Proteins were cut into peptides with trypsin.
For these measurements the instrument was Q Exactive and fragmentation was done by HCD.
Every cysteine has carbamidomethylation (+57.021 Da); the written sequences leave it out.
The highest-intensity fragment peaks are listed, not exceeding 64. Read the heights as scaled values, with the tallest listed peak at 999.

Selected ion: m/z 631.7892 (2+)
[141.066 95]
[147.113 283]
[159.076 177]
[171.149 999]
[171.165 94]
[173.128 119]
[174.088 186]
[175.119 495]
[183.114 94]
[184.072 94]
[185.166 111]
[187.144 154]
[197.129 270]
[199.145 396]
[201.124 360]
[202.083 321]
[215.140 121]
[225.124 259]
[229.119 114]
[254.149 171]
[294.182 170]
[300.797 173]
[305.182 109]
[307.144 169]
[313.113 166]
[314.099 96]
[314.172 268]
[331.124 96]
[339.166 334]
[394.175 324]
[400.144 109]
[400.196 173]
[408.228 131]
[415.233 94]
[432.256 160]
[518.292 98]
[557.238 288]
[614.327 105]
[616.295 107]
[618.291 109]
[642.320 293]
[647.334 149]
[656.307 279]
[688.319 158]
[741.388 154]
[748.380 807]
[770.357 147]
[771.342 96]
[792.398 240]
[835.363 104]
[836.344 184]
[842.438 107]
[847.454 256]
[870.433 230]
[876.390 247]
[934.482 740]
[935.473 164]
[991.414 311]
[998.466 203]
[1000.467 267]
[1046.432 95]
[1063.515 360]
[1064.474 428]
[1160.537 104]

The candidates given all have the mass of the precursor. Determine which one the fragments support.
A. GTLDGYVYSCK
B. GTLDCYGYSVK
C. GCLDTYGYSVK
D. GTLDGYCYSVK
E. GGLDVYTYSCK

GTLDGYVYSCK, option A. b and y ions that find a matching peak: 8 for A, 4 for B, 1 for C, 5 for D and 4 for E.

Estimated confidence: very high
Labelled peaks:
147.11,y1 +K
307.14,y2 +C
394.18,y3 +S
557.24,y4 +Y
656.31,y5 +V
876.39,y7 +GY
991.41,y8 +D
159.08,b2 +GT
141.07,b2-18
254.15,b3-18